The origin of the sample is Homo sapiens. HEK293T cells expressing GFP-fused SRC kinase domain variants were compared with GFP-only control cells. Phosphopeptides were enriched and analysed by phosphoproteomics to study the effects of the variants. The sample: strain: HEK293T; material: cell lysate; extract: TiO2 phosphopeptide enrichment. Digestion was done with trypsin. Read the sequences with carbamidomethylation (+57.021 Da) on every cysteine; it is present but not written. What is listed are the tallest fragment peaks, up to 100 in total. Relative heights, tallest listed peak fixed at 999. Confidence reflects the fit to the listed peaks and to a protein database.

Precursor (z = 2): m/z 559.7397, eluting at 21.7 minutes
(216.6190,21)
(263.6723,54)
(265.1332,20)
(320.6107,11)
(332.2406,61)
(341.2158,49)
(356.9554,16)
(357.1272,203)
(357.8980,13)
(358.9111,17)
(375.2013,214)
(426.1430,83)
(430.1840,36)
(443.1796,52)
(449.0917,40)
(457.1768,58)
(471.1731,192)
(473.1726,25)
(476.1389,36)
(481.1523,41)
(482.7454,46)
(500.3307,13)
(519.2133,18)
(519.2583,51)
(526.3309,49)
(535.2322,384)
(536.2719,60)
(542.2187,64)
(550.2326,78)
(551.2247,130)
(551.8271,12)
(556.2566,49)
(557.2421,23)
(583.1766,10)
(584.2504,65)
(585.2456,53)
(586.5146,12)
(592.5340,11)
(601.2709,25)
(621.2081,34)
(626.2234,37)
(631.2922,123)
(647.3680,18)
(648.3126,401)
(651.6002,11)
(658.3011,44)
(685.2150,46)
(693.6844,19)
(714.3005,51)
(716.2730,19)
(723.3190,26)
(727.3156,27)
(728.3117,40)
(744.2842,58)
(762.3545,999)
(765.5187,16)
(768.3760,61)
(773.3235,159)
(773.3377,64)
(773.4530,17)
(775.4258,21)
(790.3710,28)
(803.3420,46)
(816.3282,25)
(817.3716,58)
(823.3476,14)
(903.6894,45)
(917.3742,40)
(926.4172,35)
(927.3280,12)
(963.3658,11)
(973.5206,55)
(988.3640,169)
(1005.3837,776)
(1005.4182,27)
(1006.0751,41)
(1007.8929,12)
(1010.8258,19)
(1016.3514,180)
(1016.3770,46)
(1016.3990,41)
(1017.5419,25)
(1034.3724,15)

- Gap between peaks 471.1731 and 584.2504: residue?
  Subtraction gives 113.0773, which matches the residue mass of leucine or isoleucine (L/I) (113.0841).

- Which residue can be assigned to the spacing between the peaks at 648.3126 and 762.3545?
  The step is 114.0419; asparagine (N) has residue mass 114.0429 and matches it.

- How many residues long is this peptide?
  8 residues.

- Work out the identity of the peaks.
  375.20 y_3 +AER
535.23 y_4 +C
648.31 y_5 +L
762.35 y_6 +N
1005.38 y_7 +Y(+79.97)
357.13 b_2 +IY(+79.97)
471.17 b_3 +N
584.25 b_4 +L
744.28 b_5 +C
631.29 y_5-NH3
988.36 y_7-NH3
927.33 b_7-NH3
443.18 a_3
556.26 a_4
551.22 p-NH3^2+

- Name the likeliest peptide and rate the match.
  IY(+79.97)NLCAER, probability 99%

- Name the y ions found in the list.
  y3, y4, y5, y6 and y7.

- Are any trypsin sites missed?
  No missed sites.

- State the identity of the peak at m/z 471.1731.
  m/z 471.1731 is due to b_3, that is, the first 3 residues (IYN), charge 1+.